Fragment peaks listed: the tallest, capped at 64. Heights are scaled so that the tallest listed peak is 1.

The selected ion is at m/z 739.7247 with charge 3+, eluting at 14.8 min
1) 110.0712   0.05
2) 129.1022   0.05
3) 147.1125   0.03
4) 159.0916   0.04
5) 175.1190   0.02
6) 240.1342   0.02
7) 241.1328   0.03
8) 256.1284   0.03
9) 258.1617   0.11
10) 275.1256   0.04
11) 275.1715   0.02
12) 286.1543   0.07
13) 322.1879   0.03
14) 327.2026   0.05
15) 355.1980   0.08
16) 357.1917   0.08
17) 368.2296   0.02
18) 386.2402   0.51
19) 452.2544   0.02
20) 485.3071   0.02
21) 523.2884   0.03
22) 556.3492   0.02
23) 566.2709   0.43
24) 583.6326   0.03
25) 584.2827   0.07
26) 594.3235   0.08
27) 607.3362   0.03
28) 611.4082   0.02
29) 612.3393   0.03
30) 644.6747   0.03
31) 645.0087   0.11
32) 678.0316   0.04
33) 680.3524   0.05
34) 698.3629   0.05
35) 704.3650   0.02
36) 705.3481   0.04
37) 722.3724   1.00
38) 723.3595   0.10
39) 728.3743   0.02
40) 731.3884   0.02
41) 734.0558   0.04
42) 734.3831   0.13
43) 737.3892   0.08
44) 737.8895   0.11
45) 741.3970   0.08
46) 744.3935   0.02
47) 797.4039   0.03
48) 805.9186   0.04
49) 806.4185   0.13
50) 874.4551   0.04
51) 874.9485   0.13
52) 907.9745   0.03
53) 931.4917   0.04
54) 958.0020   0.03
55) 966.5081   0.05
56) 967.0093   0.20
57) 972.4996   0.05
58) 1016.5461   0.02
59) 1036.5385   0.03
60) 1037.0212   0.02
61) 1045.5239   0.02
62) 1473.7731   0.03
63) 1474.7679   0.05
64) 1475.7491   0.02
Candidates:
* WVAIHHPFTRPVKEDEQK (0.90)
Modified residues: none | Monoisotopic mass: 2216.1491 Da | Error: +1.4 ppm | Backbone bonds with an ion: 8 of 17 | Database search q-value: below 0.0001 | Protein: Aspartate--tRNA(Asp/Asn) ligase (aspS, B2UKU7) | Precursor neutral mass: 2216.152 Da | Residues the ladder does not order: W1-V2, P7-R10, P11-E16
Peaks accounted for: 147.1125: y1+ | 275.1715: y2+ | 972.4996: y8+ | 1473.7731: y12+ | 737.3892: y12++ | 805.9186: y13++ | 874.4551: y14++ | 966.5081: y16++ | 644.6747: y16+++ | 286.1543: b2+ | 357.1917: b3+ | 607.3362: b5+ | 744.3935: b6+ | 129.1022: y1-H2O+ | 680.3524: y11-NH3++ | 797.4039: y13-NH3++ | 958.0020: y16-NH3++ | 258.1617: a2+ | 110.0712: imm(H) | 159.0916: imm(W) | 737.8895: y12++ isotope

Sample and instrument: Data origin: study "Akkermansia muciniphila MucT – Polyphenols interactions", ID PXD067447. Derived from Akkermansia muciniphila ATCC BAA-835. Conditions of this sample: strain: MucT (ATCC BAA-835); material: cells; medium: basal medium; treatment: vehicle control; time: 21 h. Protein digestion was performed with trypsin. Data were collected with HCD fragmentation on Orbitrap Exploris 480.